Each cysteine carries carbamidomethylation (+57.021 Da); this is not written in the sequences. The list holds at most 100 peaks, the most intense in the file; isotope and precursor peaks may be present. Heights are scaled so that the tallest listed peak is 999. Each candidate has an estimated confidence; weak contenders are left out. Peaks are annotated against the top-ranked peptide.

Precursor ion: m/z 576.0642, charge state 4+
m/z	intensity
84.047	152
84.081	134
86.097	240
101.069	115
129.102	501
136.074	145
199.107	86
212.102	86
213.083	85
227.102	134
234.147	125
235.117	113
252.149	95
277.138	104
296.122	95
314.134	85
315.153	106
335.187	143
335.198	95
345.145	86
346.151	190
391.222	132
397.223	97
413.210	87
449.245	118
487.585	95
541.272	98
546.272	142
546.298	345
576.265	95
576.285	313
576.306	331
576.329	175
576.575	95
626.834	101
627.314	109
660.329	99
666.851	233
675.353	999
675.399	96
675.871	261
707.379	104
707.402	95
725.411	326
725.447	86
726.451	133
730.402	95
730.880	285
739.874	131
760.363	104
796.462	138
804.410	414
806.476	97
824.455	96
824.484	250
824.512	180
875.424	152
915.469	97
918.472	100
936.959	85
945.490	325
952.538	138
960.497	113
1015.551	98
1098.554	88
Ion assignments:
234.147 → y2
335.187 → y3
546.298 → y5
660.329 → y6
626.834 → y11^2+
675.353 → y12^2+
945.490 → y17^2+
725.411 → b7
824.484 → b8
952.538 → b9
129.102 → y1-H2O
1098.554 → y10-NH3
730.880 → y13-NH3^2+
936.959 → y17-NH3^2+
707.402 → b7-H2O
806.476 → b8-H2O
296.122 → int. PES-H2O
314.134 → int. PES
391.222 → int. PHR
84.081 → imm(K-NH3)
86.097 → imm(L/I)
101.069 → imm(Q)
Candidate sequences:
  LGIKPESVQPHRPTTNPNTSK [probable, 90%]
Mods: none
Intensity explained: 45%
Cleavages seen: 9 of 20
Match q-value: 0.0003
Source protein: Cysteine and glycine-rich protein 2 (CSRP2, Q16527)
Residues: 88-108
Neutral mass: 2300.228 Da
Order taken from the database: L1-K4, P5-S7, H11-T15, P17-N18, S20-K21

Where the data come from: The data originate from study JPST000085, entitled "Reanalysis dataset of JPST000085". The sample was obtained from Homo sapiens. The sample: strain: 585A1 induced pluripotent stem cell line; material: cells. Protease used: trypsin. Measurements were performed with TripleTOF 5600 as the instrument.